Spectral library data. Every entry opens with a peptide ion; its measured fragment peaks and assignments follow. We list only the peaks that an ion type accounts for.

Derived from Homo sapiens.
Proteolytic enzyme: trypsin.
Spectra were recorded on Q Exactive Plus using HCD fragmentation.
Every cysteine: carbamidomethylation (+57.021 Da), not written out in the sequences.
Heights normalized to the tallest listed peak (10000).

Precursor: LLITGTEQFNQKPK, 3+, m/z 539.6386
1. 199.18 10000 "a2"
2. 639.33 6704 "y11^2"
3. 695.87 6069 "y12^2"
4. 227.18 4624 "b2"
5. 588.80 3354 "y10^2"
6. 244.16 3196 "y2"
7. 761.43 2062 "y6"
8. 889.49 1936 "y7"
9. 630.32 1770 "y11-H2O^2"
10. 1176.60 1749 "y10"
11. 1018.53 1686 "y8"
12. 129.10 1544 "y1-H2O"
13. 614.36 1382 "y5"
14. 752.41 1300 "y13^2"
15. 147.11 1278 "y1"
16. 372.26 1271 "y3"
17. 1119.58 1256 "y9"
18. 215.14 1194 "IT internal"
19. 187.14 1175 "IT-CO internal"
20. 159.08 975 "TG internal"
21. 101.07 870 "imm Q"
22. 686.87 799 "y12-H2O^2"
23. 1260.63 795 "y11-NH3"
24. 120.08 781 "imm F"
25. 130.09 740 "y1-NH3"
ID confidence: 99%

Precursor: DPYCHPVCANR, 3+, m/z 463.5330
1. 716.35 10000 "y6"
2. 136.08 5347 "imm Y"
3. 520.23 4948 "y4"
4. 185.09 2680 "a2"
5. 619.30 2167 "y5"
6. 507.22 2161 "y8^2"
7. 175.12 2083 "y1"
8. 358.68 2023 "y6^2"
9. 588.76 1604 "y9^2"
10. 425.19 1484 "y10^3"
11. 461.16 1426 "YCH internal"
12. 110.07 1352 "imm H"
13. 360.20 1347 "y3"
14. 427.21 1189 "y7^2"
15. 853.41 1049 "y7"
16. 158.09 1022 "y1-NH3"
ID confidence: 99%